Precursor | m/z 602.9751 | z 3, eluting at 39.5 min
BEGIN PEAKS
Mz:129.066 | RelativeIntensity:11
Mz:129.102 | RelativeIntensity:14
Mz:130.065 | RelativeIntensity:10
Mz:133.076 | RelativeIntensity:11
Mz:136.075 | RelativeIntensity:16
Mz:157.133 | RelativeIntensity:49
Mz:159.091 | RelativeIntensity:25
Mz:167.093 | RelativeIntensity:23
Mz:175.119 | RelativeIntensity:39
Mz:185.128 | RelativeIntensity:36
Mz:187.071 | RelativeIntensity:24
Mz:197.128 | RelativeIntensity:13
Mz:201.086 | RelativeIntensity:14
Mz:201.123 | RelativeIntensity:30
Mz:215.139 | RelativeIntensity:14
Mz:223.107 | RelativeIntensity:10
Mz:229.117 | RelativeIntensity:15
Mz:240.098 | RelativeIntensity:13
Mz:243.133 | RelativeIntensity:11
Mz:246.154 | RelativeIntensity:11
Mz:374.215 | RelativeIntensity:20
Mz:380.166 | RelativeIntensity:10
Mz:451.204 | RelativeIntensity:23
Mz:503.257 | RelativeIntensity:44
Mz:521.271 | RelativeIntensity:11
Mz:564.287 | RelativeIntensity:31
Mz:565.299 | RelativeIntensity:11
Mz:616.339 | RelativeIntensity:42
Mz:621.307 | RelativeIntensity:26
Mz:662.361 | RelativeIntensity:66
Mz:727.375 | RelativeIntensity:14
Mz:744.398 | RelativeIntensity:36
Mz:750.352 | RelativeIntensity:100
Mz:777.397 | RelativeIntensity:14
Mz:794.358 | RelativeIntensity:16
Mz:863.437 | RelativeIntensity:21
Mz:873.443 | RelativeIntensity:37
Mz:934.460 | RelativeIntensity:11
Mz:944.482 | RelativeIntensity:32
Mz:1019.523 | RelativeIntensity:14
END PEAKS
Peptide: H[+57.0215]GQALGELAEQLEQAR (possible); alternatively [+57.0215]-HGQALGELAEQLEQAR (unlikely)
Positional isomers that this scan does not fully resolve.
Neutral mass: 1805.903 Da
Assigned peaks, assuming the first: 175.119 [y1+]; 246.154 [y2+]; 374.215 [y3+]; 503.257 [y4+]; 616.339 [y5+]; 744.398 [y6+]; 873.443 [y7+]; 944.482 [y8+]; 380.166 [b3+]; 451.204 [b4+]; 564.287 [b5+]; 621.307 [b6+]; 750.352 [b7+]; 863.437 [b8+]; 727.375 [y6-NH3+]; 167.093 [a1+]; 157.133 [int AL-CO]; 185.128 [int AL]; 187.071 [int GE]; 201.086 [int AE]; 215.139 [int EL-CO]; 243.133 [int EL]

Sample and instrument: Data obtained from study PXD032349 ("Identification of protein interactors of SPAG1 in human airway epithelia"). Sampled organism(s): Homo sapiens. Protein digestion was performed with trypsin. Acquisition: HCD on Q Exactive HF.